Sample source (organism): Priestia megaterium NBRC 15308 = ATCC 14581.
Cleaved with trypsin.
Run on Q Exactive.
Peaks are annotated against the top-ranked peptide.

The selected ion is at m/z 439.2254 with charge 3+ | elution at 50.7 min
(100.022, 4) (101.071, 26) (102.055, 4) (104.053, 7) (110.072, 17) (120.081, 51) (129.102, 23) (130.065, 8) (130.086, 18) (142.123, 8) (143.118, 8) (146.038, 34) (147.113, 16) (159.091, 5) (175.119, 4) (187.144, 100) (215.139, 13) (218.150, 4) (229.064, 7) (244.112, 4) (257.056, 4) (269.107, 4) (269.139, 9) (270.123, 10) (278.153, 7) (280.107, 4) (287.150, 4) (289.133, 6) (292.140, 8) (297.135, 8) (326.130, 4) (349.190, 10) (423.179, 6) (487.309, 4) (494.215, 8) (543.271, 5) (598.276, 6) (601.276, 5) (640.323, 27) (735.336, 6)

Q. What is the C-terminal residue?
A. Lysine, K.

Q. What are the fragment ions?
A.
- immonium Q, 101.071
- immonium M, 104.053
- immonium H, 110.072
- immonium F, 120.081
- y1-H2O, 129.102
- y1-NH3, 130.086
- y1, 147.113
- immonium W, 159.091
- a2, 187.144
- b2, 215.139
- y2, 218.150
- int(HM), 269.107
- int(PGH), 292.140
- int(GHM), 326.130
- y3, 349.190
- int(PGHM), 423.179
- int(PGHMA), 494.215
- y5, 543.271
- y6, 640.323

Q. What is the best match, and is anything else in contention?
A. TIQWFPGHMAK (99%)